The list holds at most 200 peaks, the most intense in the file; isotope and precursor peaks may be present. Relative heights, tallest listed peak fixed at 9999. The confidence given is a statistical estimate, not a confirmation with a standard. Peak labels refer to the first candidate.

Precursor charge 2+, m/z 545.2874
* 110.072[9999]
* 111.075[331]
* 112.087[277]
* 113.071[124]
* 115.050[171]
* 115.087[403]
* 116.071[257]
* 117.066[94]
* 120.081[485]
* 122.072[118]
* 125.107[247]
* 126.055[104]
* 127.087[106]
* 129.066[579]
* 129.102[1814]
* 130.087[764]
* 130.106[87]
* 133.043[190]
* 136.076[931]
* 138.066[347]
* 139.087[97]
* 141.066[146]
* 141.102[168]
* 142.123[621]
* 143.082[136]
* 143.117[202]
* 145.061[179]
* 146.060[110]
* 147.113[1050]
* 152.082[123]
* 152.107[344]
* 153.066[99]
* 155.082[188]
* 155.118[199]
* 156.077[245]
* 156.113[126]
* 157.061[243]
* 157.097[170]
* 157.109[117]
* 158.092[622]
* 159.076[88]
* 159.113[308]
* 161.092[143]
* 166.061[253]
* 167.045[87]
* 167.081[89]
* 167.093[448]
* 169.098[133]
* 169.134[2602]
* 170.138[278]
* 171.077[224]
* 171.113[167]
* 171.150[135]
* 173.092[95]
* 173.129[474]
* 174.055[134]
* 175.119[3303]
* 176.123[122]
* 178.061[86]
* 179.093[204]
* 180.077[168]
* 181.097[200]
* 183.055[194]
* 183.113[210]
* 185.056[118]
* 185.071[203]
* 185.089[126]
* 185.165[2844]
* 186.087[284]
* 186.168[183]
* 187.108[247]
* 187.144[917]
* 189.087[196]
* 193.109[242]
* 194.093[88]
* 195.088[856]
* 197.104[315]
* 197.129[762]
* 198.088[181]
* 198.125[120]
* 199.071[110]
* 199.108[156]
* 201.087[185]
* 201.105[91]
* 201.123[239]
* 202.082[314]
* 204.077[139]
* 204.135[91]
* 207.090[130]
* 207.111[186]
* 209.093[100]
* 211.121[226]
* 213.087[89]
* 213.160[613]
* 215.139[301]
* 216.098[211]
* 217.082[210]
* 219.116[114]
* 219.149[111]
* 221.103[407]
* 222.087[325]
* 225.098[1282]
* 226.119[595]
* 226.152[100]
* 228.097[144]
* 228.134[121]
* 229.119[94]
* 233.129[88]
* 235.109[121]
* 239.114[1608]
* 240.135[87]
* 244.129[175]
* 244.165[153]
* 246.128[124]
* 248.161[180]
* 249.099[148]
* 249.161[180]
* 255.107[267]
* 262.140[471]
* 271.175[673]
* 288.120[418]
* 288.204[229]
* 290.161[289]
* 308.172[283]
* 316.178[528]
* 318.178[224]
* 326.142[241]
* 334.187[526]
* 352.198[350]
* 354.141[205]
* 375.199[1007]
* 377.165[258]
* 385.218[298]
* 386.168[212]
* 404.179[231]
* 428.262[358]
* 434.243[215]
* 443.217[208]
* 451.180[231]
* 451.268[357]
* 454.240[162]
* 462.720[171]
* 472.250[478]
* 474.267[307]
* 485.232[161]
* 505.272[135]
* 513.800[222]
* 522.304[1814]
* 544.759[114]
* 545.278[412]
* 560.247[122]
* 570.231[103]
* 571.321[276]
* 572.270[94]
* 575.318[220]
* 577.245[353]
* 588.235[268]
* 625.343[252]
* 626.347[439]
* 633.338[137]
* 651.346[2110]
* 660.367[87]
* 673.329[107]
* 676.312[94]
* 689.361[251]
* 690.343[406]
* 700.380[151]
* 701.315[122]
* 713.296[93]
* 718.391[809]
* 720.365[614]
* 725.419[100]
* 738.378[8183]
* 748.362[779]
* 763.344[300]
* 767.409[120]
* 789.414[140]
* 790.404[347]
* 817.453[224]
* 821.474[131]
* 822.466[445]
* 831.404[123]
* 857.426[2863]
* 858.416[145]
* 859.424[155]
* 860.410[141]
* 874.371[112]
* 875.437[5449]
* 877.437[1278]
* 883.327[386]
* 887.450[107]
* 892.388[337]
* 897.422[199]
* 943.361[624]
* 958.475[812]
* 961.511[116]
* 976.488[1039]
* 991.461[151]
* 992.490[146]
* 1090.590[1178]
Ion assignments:
y(1) 175.119
y(2) 288.204
y(3) 451.268
y(4) 522.304
y(5) 651.346
y(6) 738.378
y(7) 875.437
y(8) 976.488
b(2) 215.139
b(3) 352.198
y(1)-H2O 157.109
y(1)-NH3 158.092
y(2)-NH3 271.175
y(3)-NH3 434.243
y(4)-NH3 505.272
y(5)-H2O 633.338
y(6)-H2O 720.365
y(7)-H2O 857.426
y(7)-NH3 858.416
y(8)-H2O 958.475
b(2)-H2O 197.129
b(3)-H2O 334.187
a(2) 187.144
int(EA-CO) 173.092
int(SE-CO) 189.087
int(HS-CO) 197.104
int(SE-H2O) 199.071
int(EA) 201.087
int(AY-CO) 207.111
int(TH-CO) 211.121
int(SE) 217.082
int(TH-H2O) 221.103
int(HS) 225.098
int(AY) 235.109
int(TH) 239.114
int(SEA) 288.120
int(HSE) 354.141
int(SEAY) 451.180
imm(H) 110.072
imm(R-NH3) 112.087
imm(Y) 136.076
imm(H) isotope 111.075
y(1) isotope 176.123
y(7)-NH3 isotope 859.424
Candidate: LTHSEAYIR 0.99
Calculated monoisotopic mass: 1088.5615 Da; Precursor error: -1.1 ppm; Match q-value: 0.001; Measured neutral mass: 1088.560 Da

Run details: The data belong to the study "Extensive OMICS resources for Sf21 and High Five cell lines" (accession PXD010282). The study's record names Spodoptera frugiperda and Trichoplusia ni. Experimental condition: strain: Sf21; material: cells; extract: tryptic peptides, high pH reversed-phase prefractionated; method: MaxQuant Andromeda peak list, HCD FTMS. Digestion enzyme: trypsin. Peaks come from MaxQuant's processed lists, in which most multiply charged fragments are given as 1+.